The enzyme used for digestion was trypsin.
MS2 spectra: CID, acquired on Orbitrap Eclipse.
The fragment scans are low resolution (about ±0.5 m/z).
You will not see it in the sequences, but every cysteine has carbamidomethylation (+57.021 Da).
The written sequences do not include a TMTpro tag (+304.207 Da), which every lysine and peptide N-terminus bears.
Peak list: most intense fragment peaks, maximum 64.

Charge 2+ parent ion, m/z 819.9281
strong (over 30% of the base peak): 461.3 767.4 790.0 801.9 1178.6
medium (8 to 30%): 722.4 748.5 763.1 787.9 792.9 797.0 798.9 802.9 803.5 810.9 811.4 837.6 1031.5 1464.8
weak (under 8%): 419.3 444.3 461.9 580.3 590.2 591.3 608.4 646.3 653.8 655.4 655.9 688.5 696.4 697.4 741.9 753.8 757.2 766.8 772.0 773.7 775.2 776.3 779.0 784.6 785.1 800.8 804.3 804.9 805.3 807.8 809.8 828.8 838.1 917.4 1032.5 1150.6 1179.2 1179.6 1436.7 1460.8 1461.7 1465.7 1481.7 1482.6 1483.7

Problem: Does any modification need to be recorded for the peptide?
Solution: None.

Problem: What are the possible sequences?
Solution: RFPDASAEGASAR (high, 99%)

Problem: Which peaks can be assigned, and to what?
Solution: 461.3 y(5) | 748.5 y(8) | 1031.5 y(11) | 1178.6 y(12) | 608.4 b(2) | 1464.8 b(12) | 444.3 y(5)-NH3 | 917.4 y(10)-NH3 | 591.3 b(2)-NH3 | 688.5 b(3)-NH3 | 803.5 b(4)-NH3 | 1150.6 a(8) | 810.9 precursor-H2O²⁺ | 1465.7 b(12) M+1

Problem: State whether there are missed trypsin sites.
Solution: 1, C-terminal to R1.

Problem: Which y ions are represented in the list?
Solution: y5, y8, y11 and y12.

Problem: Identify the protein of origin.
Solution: Putative drug exporters of the RND superfamily (KY5_0283c, A0A291Q0P6), residues 62 to 74.